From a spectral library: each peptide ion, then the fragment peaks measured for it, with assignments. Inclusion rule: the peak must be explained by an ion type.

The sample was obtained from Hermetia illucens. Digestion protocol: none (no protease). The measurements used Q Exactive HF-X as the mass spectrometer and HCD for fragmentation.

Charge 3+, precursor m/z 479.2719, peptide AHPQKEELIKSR
209.104(100.0) b2;
110.072(64.4) imm. H;
614.357(50.5) y10^2;
181.109(39.9) a2;
226.119(32.2) internal PQ;
1002.596(25.8) y8;
874.501(24.2) y7;
390.246(17.6) y3;
557.320(15.3) y9-NH3^2;
503.331(14.3) y4;
745.461(12.3) y6;
175.119(10.5) y1;
556.827(10.4) y9-H2O^2;
616.416(10.0) y5;
198.124(9.0) internal PQ-CO;
501.804(7.6) y8^2;
262.152(7.4) y2;
483.254(6.9) internal PQKE;
354.214(5.6) internal PQK
Certainty: 0.99

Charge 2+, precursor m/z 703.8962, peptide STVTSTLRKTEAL
1119.642(100.0) y10;
270.144(84.5) b3-H2O;
189.087(84.3) b2;
1018.589(62.2) y9;
609.857(38.9) y11^2;
161.092(36.8) a2;
694.896(35.6) parent-H2O^2;
201.123(34.9) internal TV;
560.321(34.2) y10^2;
171.077(25.2) b2-H2O;
931.553(23.9) y8;
173.128(23.5) internal TV-CO;
602.829(21.5) b11^2;
695.382(21.2) parent-NH3^2;
132.102(17.2) y1
Certainty: 0.99

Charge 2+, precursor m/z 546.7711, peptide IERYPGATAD
86.097(100.0) imm. L/I;
205.082(32.8) y2;
136.076(26.3) imm. Y;
787.406(23.4) b7;
134.045(22.7) y1;
84.045(17.5) imm. E-H2O;
870.453(15.1) b8-H2O;
860.462(13.9) a8;
399.237(13.8) b3;
759.417(12.3) a7;
215.138(11.2) a2;
888.455(11.2) b8;
716.372(10.6) b6;
435.727(9.9) b8-H2O^2;
226.119(9.4) internal PGA
Certainty: 0.99